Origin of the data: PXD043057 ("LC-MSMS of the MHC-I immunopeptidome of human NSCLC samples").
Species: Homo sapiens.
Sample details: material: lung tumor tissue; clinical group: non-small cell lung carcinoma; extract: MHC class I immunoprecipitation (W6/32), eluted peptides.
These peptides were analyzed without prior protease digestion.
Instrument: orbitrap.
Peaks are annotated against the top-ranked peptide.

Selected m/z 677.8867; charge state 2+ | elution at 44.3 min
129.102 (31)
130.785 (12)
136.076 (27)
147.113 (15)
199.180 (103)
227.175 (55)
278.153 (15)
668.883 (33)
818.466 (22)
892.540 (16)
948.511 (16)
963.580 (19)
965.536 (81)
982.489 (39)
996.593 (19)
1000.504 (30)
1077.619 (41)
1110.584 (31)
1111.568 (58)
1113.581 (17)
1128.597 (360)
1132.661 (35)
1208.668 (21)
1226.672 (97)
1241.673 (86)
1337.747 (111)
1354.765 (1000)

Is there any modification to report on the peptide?
No.

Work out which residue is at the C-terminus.
K (lysine).

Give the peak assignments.
y1 +K: 147.113
y2 +M: 278.153
y7: 818.466
y8 +F: 965.536
y9 +Y: 1128.597
y10 +I: 1241.673
b2 +II: 227.175
b7: 892.540
b8 +A: 963.580
b9 +N: 1077.619
b10 +M: 1208.668
y1-H2O: 129.102
y8-NH3: 948.511
y9-NH3: 1111.568
a2: 199.180
precursor-H2O 2+: 668.883
precursor: 1354.765
imm Y: 136.076

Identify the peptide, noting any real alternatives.
IIYFARKANMK
Confidence: 99%

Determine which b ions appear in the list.
b2, b7, b8, b9 and b10.